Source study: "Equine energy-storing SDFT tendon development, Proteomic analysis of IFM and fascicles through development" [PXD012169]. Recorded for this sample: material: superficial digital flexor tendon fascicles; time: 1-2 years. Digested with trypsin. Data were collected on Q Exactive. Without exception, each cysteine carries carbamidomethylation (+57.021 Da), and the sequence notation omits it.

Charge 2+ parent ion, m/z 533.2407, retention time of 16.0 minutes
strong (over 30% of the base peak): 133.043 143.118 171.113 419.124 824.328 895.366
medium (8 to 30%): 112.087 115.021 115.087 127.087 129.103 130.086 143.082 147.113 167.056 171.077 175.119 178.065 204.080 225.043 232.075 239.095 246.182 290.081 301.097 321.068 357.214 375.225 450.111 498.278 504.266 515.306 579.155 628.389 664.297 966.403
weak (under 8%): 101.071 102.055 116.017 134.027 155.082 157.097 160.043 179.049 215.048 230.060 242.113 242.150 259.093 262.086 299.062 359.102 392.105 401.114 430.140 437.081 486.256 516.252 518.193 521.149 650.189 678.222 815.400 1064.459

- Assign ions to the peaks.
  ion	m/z
a2	143.12
b2	171.11
C(cam) immonium	133.04
y6	824.33
int CEE	419.12
y7	895.37
y1	147.11
y1-H2O	129.10
y5	664.30
y2	246.18
y1-NH3	130.09
int AA-CO	115.09
y8	966.40
int CCEE	579.16
int CE	290.08
int AC	232.08
int AA	143.08
int CC	321.07
y3-H2O	357.21
y4	504.27
y3	375.23
int CCE	450.11
int AC-CO	204.08
E immonium	102.06
int ACC	392.11
int ACCE	521.15
b3	242.15
int EE	259.09
int CEE-H2O	401.11
int CEEV	518.19
y4-H2O	486.26
int CE-CO	262.09

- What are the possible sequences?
  VAACCEEVK
Estimated probability: 0.99
Lower-ranked matches: none found